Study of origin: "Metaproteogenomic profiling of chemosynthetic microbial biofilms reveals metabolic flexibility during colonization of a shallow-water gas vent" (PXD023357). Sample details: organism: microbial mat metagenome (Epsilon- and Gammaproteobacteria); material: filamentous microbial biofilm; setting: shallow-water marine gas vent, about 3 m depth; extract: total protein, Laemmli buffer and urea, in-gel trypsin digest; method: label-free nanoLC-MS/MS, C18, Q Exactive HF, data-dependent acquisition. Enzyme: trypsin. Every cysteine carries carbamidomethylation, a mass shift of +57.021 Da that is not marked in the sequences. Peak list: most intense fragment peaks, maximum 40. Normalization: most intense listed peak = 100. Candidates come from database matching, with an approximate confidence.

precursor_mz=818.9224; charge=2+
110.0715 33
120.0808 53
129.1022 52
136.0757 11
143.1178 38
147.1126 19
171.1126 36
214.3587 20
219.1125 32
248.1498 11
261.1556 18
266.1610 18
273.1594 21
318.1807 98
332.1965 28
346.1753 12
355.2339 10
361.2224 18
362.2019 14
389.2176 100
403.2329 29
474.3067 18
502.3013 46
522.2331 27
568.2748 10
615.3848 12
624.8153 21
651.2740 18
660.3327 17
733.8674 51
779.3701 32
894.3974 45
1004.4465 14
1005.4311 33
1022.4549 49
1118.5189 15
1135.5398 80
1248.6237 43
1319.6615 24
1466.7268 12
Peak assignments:
147.1126 y1+ +K
261.1556 y2+ +N
362.2019 y3+ +T
522.2331 y4+ +C
651.2740 y5+ +E
779.3701 y6+ +K
894.3974 y7+ +D
1022.4549 y8+ +Q
1135.5398 y9+ +L
568.2748 y9++
1248.6237 y10+ +L
624.8153 y10++
1319.6615 y11+ +A
660.3327 y11++
1466.7268 y12+ +F
733.8674 y12++
171.1126 b2+ +AV
318.1807 b3+ +F
389.2176 b4+ +A
502.3013 b5+ +L
615.3848 b6+ +L
129.1022 y1-H2O+
1004.4465 y8-H2O+
1005.4311 y8-NH3+
1118.5189 y9-NH3+
143.1178 a2+
361.2224 a4+
474.3067 a5+
219.1125 internal-FA
332.1965 internal-FAL
355.2339 internal-LLQ
120.0808 imm(F)
Peptide matches:
* AVFALLQDKECTNK 0.99
Modifications: only the fixed ones
Theoretical neutral mass: 1635.8290 Da
Backbone bonds with an ion: 12 of 13
Measured neutral mass: 1635.830 Da
Order not fixed by the main ion series: A1-V2